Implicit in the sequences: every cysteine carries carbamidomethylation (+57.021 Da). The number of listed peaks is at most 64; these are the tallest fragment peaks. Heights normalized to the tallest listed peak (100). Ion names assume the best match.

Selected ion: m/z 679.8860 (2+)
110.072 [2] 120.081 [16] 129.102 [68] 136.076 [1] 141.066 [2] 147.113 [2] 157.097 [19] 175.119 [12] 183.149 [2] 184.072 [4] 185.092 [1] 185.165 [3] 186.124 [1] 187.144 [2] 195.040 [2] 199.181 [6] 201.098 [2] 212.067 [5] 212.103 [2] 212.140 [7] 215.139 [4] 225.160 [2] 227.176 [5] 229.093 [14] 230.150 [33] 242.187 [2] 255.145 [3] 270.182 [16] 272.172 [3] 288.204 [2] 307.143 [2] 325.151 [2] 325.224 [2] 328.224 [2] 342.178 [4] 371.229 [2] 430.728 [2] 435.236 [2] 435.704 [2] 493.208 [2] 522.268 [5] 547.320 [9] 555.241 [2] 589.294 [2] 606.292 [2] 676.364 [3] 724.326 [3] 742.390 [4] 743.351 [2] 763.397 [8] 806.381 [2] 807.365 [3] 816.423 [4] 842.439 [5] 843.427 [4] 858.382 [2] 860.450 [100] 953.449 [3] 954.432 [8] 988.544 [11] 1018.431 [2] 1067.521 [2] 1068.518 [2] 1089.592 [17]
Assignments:
- y(1) +R, 175.119
- y(2) +L, 288.204
- y(5) +GTT, 547.320
- y(6) +E, 676.364
- y(7) +S, 763.397
- y(8) +P, 860.450
- y(8)++, 430.728
- y(9) +K, 988.544
- y(10) +T, 1089.592
- b(1) +(carb)-L, 157.097
- b(2) +I, 270.182
- b(3) +T, 371.229
- y(8)-H2O, 842.439
- y(8)-NH3, 843.427
- a(1), 129.102
- a(2), 242.187
- PS internal, 185.092
- IT-CO internal, 187.144
- TK-H2O internal, 212.140
- IT internal, 215.139
- TK internal, 230.150
Top candidate: (carb)-LITKPSEGTTLR [0.99]
Modifications: carbamylation on the N-terminus; Formula: C58H103N17O20; Calculated monoisotopic mass: 1357.7565 Da; Precursor mass error: +0.7 ppm; Bonds covered: 9 of 11; Protein: Double-strand break repair protein MRE11 (MRE11, P49959); Position in protein: 417-428; Species: Homo sapiens

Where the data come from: This one is from Homo sapiens. Recorded for this sample: clinical group: histologically normal; time: adult; material: monocytes; extract: basic reversed-phase peptide fractionation; method: basic reversed-phase fractionation, LTQ Orbitrap Velos; fraction: 07. The sample was digested using trypsin. The data were collected using HCD fragmentation.